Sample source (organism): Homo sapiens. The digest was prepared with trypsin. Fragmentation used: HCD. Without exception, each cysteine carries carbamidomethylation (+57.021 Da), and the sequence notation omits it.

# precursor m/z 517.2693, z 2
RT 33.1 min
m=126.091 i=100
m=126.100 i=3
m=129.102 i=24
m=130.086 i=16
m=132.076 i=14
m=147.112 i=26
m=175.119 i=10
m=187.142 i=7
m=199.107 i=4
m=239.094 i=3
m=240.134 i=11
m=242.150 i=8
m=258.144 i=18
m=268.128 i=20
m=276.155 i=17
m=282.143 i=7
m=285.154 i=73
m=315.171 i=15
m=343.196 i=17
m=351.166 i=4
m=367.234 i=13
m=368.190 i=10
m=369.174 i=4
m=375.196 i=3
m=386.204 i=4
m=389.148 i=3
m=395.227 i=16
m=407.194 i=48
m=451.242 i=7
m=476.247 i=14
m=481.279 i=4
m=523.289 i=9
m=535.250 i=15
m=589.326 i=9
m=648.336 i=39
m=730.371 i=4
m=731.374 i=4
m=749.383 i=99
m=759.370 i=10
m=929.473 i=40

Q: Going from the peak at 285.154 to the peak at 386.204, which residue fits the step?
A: Taking the difference yields 101.050, in agreement with threonine (T), residue mass 101.048.

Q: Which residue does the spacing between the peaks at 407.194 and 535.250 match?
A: Observed difference: 128.056. Matching residue: glutamine (Q). Residue mass: 128.059.

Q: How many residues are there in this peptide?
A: 8 residues.

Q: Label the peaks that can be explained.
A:
147.112 → y1
276.155 → y2
407.194 → y3
535.250 → y4
268.128 → y4++
648.336 → y5
749.383 → y6
375.196 → y6++
285.154 → b2
386.204 → b3
129.102 → y1-H2O
130.086 → y1-NH3
258.144 → y2-H2O
731.374 → y6-H2O
368.190 → b3-H2O
369.174 → b3-NH3
481.279 → b4-H2O
242.150 → internal-LQ
343.196 → internal-TLQ
389.148 → internal-QME

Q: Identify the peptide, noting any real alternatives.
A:
#1 [+42.0106]-NKTLQMEK - 98%

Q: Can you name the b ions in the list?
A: b2 and b3.

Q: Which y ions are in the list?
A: y1, y2, y3, y4, y5 and y6.

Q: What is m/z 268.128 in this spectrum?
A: Identity of m/z 268.128: y4++ - the last 4 residues (QMEK), charge 2+.

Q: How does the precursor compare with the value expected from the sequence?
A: The computed m/z is 517.2710; the error is therefore -3.2 ppm.